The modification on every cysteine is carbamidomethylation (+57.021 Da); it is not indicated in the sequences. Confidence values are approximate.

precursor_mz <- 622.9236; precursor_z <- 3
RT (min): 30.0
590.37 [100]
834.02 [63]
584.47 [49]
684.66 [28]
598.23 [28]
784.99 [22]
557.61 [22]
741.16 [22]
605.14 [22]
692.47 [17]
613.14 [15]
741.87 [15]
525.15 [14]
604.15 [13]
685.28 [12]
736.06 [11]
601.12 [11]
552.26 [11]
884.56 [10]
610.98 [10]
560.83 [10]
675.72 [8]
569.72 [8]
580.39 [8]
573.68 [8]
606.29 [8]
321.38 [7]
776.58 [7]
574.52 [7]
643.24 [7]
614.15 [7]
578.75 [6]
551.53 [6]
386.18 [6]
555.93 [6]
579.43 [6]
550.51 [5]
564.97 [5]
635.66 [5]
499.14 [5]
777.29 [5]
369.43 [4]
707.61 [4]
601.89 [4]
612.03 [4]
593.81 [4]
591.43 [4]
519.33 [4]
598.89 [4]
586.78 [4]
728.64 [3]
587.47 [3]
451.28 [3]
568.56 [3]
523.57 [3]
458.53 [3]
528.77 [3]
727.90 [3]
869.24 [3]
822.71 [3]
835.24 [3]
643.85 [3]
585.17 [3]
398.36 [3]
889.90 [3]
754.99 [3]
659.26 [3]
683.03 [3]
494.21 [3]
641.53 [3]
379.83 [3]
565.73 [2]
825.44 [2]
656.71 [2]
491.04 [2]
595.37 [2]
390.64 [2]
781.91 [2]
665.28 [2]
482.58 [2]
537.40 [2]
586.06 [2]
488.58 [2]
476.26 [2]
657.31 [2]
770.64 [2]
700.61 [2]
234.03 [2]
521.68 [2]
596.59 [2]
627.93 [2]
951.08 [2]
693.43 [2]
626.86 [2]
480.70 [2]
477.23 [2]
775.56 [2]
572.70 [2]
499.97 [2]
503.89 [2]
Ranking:
#1 VTNAIS[Phospho]PES[Phospho]S[Phospho]PGVGRR - 98%
Modified residues: phosphorylation on S6, phosphorylation on S9 and phosphorylation on S10
Calculated mass: 1865.7475 Da
Precursor mass error: +0.8 ppm
Protein match: Pericentriolar material 1 protein (Pcm1, Q9R0L6)
Protein positions: 60-75
Taxon: Mus musculus
Observed mass: 1865.749 Da
Assignments:
* 386.18 = b4
* 552.26 = y10-H3PO4²⁺
* 590.37 = prec-H3PO4³⁺
* 601.12 = y10²⁺
* 613.14 = b11-H3PO4²⁺
* 665.28 = b7-H3PO4
* 675.72 = y11-H2O²⁺
* 684.66 = y11²⁺
* 692.47 = y12-H3PO4²⁺
* 741.16 = y12²⁺
* 784.99 = y14-H3PO4²⁺
* 834.02 = y14²⁺
* 884.56 = y15²⁺

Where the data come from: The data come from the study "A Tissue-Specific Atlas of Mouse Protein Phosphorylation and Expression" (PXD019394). Material from Mus musculus was analysed. The sample: run type: fraction series; material: testis; extract: phosphopeptides, SCX-IMAC enrichment; fraction: 4. The proteins were cleaved with trypsin. The mass spectrometer used was LTQ Orbitrap, with CID as the fragmentation method. Fragment m/z values are accurate only to about 0.5.